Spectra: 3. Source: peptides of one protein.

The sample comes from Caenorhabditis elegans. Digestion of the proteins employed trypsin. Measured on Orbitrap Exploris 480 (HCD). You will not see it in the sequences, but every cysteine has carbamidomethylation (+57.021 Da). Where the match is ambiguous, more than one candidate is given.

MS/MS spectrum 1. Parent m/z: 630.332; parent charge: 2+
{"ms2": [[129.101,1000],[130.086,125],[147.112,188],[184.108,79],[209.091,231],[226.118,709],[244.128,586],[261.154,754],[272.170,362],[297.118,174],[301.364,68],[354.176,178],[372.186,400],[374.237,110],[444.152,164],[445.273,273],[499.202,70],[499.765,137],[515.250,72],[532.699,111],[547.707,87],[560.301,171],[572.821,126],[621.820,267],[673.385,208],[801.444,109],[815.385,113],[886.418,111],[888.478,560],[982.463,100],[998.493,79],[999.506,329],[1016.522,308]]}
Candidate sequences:
  DKQSQIDAINK: confident, 99%
Assigned peaks: 129.10 y1-H2O, 130.09 y1-NH3, 147.11 y1, 226.12 b2-H2O, 244.13 b2, 261.15 y2, 354.18 b3-H2O, 372.19 b3, 374.24 y3, 445.27 y4, 499.77 y9-H2O^2, 560.30 y5, 572.82 y10^2, 621.82 precursor-NH3^2, 673.39 y6, 801.44 y7, 815.39 b7, 886.42 b8, 888.48 y8, 999.51 b9, 1016.52 y9

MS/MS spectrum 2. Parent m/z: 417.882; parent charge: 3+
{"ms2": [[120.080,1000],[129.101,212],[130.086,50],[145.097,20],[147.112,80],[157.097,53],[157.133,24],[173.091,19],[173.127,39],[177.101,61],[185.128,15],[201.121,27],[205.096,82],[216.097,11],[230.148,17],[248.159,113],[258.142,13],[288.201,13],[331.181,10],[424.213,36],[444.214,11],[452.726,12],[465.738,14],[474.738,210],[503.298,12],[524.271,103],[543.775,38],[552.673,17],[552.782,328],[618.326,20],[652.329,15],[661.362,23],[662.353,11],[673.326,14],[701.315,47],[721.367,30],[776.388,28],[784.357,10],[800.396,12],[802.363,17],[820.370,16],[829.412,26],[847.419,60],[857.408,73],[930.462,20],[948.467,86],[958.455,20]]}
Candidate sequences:
  FGVTADRQETK: confident, 99%
Assigned peaks: 120.08 imm(F), 129.10 y1-H2O, 130.09 y1-NH3, 145.10 internal TA-CO, 147.11 y1, 157.10 internal GV, 173.09 internal TA, 173.13 internal VT-CO, 177.10 a2, 201.12 internal VT, 205.10 b2, 230.15 y2-H2O, 248.16 y2, 258.14 internal GVT, 331.18 y5^2, 424.21 y7^2, 444.21 internal TADR, 465.74 y8-H2O^2, 474.74 y8^2, 524.27 y9^2, 543.78 y10-H2O^2, 552.78 y10^2, 661.36 y5, 776.39 y6, 829.41 y7-H2O, 847.42 y7, 930.46 y8-H2O, 948.47 y8

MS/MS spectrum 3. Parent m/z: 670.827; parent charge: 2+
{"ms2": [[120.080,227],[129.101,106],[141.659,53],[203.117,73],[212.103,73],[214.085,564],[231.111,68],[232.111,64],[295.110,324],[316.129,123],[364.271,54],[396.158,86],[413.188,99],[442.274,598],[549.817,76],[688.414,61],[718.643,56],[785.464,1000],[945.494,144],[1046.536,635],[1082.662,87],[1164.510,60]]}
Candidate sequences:
  FM[+15.9949]TCPFVPLGR: confident, 99%
Assigned peaks: 120.08 imm(F), 231.11 b2-CH4SO, 295.11 b2, 396.16 b3, 442.27 y4, 688.41 y6, 785.46 y7, 945.49 y8, 1046.54 y9

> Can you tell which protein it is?
RNA polymerase II-associated factor 1 homolog (pafo-1, P90783).

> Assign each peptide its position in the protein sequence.
FMTCPFVPLGR (38-48), FGVTADRQETK (136-146), DKQSQIDAINK (163-173).

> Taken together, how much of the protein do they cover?
The peptides include 33 of the 425 residues of the protein (8%).